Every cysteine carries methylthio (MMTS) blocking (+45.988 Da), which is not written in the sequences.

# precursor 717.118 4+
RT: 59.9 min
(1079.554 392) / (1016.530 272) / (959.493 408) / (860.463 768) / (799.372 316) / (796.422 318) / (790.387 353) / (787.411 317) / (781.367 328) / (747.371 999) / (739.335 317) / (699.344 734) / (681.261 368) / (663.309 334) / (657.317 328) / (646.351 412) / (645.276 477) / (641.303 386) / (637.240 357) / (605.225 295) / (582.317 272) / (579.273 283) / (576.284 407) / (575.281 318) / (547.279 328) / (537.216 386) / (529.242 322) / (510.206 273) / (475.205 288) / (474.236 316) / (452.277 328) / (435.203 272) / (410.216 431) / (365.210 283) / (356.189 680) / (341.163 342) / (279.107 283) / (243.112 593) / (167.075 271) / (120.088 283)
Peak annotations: b2+ (243.112) | b3+ (356.189) | y4+ (474.236) | y5+ (575.281) | y7+ (747.371) | y8+ (860.463) | y10+ (1016.530)
Sequences that fit:
1. NQIAITADITALSYDGTTGVLTATQGNR (confidence 0.90)
PTMs: none | Molecular formula: C121H201N35O45 | Calculated monoisotopic mass: 2864.4516 Da | Matched intensity: 26% | Bonds covered: 7 of 27 | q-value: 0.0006 | Protein: Secreted protein CSS1 (CSS1, P40442) | Residues: 533-560 | Neutral mass: 2864.443 Da | Residues the ladder does not order: N1-Q2, A4-T18, G19-V20, T22-A23, Q25-R28

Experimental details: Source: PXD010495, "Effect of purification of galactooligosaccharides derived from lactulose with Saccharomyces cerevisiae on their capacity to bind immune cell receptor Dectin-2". Sample species: Saccharomyces cerevisiae. Proteins were digested with trypsin. Source instrument: TripleTOF 5600.